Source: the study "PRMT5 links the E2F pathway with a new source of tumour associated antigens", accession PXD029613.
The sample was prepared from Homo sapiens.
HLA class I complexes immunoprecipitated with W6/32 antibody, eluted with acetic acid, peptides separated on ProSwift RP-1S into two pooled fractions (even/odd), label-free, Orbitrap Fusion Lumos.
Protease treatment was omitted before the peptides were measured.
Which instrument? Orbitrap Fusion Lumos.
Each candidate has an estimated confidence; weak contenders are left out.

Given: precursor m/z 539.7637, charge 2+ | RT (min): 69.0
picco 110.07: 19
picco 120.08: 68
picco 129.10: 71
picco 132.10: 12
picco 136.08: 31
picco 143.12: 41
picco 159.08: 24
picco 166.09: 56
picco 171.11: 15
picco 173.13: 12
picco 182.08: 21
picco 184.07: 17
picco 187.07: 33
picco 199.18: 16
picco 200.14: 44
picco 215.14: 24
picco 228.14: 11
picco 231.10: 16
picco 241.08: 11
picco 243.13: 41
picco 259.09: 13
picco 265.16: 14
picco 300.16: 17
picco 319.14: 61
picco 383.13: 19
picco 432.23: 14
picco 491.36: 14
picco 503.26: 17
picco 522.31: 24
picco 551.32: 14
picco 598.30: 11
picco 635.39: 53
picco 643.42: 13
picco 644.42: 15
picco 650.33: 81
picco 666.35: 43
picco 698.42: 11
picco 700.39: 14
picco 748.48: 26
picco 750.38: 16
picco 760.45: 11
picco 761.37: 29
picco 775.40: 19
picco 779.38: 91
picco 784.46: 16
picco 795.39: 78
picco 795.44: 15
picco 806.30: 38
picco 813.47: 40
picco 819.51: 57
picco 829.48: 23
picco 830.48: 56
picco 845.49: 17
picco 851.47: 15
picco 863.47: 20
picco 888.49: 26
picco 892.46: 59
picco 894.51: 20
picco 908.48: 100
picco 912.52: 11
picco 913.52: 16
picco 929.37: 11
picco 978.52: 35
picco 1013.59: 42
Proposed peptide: GEIEFAIHY
Match confidence: firm
Runners-up: none found
Mods: none
Molecular formula: C51H71N11O15
Theoretical neutral mass: 1077.5131 Da
Share of listed intensity explained: 29%
Bond coverage: 7 of 8
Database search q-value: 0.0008
Peaks accounted for:
imm. H: 110.07
imm. F: 120.08
imm. Y: 136.08
a2: 159.08
y1: 182.08
b2: 187.07
b3: 300.16
y2: 319.14
y3: 432.23
y4: 503.26
y5: 650.33
y6-H2O: 761.37
y6: 779.38
y7: 892.46